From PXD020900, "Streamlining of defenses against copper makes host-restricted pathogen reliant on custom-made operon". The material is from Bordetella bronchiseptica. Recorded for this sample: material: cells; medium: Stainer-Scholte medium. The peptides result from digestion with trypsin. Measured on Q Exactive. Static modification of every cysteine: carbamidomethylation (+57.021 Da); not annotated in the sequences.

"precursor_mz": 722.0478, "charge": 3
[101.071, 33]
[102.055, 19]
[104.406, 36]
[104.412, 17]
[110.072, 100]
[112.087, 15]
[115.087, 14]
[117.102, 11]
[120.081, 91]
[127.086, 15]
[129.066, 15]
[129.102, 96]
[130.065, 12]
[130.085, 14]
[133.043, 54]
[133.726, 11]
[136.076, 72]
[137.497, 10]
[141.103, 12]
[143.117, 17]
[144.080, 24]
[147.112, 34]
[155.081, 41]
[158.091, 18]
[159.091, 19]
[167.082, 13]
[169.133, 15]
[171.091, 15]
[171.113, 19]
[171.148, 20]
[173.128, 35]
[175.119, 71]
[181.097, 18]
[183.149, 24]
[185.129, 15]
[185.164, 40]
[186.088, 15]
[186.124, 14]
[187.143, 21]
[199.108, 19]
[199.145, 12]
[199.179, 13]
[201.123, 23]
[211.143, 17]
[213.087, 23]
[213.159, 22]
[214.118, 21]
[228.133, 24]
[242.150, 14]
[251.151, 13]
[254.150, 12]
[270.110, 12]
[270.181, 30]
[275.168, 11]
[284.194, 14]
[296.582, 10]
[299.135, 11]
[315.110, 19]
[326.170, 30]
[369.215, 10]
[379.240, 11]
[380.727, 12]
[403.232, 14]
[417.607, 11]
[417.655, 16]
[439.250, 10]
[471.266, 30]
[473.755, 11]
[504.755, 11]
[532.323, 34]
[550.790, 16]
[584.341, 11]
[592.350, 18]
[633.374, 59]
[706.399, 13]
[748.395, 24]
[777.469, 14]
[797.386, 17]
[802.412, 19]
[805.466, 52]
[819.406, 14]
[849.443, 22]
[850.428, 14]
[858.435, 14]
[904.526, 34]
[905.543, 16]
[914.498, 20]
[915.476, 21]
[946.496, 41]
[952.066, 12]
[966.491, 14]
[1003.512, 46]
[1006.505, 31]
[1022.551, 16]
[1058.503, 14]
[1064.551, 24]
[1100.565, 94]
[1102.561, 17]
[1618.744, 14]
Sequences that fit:
- KHINVNVVCPGPTDTPLFR [99%]
Modified residues: only the fixed ones
Mass error: -2.0 ppm
Bonds covered: 13 of 18
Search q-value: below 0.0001
Protein match: 2-hydroxycyclohexanecarboxyl-CoA dehydrogenase (L490_4581, A0ABR4RKC0)
Neutral mass: 2163.122 Da
Order not fixed by the main ion series: K1-I3, N4-V5, P16-F18
Peak assignments:
* 175.12 = y1
* 532.32 = y4
* 633.37 = y5
* 748.40 = y6
* 849.44 = y7
* 946.50 = y8
* 473.76 = y8++
* 1003.51 = y9
* 1100.57 = y10
* 550.79 = y10++
* 379.24 = b3
* 592.35 = b5
* 706.40 = b6
* 805.47 = b7
* 403.23 = b7++
* 904.53 = b8
* 1064.55 = b9
* 158.09 = y1-NH3
* 777.47 = a7
* 315.11 = CPG internal
* 110.07 = imm H
* 112.09 = imm R-NH3
* 120.08 = imm F
* 133.04 = imm C(cam)